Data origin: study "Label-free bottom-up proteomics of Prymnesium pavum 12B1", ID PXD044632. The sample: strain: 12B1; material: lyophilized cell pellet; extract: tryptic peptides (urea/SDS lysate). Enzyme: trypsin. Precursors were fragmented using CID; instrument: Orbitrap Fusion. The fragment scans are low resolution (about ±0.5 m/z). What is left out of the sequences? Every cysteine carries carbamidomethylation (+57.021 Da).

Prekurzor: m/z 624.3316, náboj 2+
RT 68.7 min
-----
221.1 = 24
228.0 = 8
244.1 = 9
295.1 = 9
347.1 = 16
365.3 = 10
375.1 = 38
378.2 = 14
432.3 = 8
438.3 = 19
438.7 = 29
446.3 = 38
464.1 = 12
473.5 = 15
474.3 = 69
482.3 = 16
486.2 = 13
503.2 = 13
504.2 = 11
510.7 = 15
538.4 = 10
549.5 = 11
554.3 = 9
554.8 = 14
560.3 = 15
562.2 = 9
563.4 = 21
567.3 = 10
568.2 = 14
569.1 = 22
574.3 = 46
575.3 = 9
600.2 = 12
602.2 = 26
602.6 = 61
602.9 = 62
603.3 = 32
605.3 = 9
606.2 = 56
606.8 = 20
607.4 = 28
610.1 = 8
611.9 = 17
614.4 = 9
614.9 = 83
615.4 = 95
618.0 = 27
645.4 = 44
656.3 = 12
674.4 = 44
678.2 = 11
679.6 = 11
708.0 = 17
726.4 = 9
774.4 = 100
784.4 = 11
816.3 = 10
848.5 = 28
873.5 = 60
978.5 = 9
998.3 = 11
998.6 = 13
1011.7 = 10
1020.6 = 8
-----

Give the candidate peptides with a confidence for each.
GGLFVEAPVSGSK, 99%

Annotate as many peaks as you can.
y4 = 378.2; y6 = 574.3; y7 = 645.4; y8 = 774.4; y9 = 873.5; y10 = 1020.6; y11(2+) = 567.3; b4 = 375.1; b5 = 474.3; b6 = 603.3; b7 = 674.4; b7-H2O = 656.3; a5 = 446.3; precursor-H2O(2+) = 615.4; y6+i = 575.3

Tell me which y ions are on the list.
y4, y6, y7, y8, y9, y10 and y11.

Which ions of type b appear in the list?
b4, b5, b6 and b7.

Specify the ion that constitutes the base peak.
What appears at m/z 774.4 is y8, namely the last 8 residues (EAPVSGSK), charge 1+.